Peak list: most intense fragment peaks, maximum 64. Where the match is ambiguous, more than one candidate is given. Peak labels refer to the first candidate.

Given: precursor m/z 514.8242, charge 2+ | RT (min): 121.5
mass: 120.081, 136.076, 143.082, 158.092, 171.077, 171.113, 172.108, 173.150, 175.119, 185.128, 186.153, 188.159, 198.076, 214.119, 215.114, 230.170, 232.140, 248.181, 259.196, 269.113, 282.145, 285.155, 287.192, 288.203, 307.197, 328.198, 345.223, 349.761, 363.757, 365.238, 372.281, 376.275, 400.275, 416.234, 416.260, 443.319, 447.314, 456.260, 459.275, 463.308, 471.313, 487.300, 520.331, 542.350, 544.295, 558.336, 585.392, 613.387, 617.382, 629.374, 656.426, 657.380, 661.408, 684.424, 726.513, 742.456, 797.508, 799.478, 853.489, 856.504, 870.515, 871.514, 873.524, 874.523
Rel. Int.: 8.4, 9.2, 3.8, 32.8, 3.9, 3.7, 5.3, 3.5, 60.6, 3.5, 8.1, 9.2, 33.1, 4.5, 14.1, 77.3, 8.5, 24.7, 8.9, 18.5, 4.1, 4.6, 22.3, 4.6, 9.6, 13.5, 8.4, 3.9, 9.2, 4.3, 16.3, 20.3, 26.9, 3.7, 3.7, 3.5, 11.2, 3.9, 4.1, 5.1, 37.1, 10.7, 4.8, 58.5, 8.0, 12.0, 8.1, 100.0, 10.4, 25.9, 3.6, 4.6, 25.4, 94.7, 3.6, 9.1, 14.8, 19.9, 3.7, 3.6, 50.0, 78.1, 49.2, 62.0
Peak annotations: 613.387 -> b_5 | 684.424 -> b_6 | 230.170 -> tag ion | 175.119 -> y_1 | 542.350 -> b_4 | 471.313 -> b_3 | 158.092 -> y_1-NH3 | 400.275 -> b_2 | 629.374 -> y_7 | 287.192 -> b_1 | 372.281 -> a_2 | 328.198 -> y_3-NH3 | 558.336 -> y_6 | 487.300 -> y_5 | 742.456 -> y_8 | 259.196 -> a_1 | 345.223 -> y_3 | 585.392 -> a_5 | 285.155 -> int. AAAA | 288.203 -> y_2 | 214.119 -> int. AAA | 143.082 -> int. AA | 416.260 -> y_4 | 171.113 -> int. GL | 656.426 -> a_6 | 185.128 -> int. LA | 443.319 -> a_3
Suggested sequence: (+229.16)-GLAAAAGLR, probability 0.50; alternatively (+229.16)-LGAAAAGLR, probability 0.25; alternatively none of these, probability 0.25
Two adjacent residues could be the other way round.
Measured neutral mass: 1027.634 Da

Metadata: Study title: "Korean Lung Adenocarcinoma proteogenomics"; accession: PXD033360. Sample organism: Homo sapiens. Experimental condition: material: lung tissue; clinical group: never-smoker lung adenocarcinoma without EGFR or ALK alteration; extract: tryptic peptides, high-pH reversed-phase fraction, global proteome; fraction: 16. The protein sample was treated with trypsin for digestion. Setup: Q Exactive, HCD.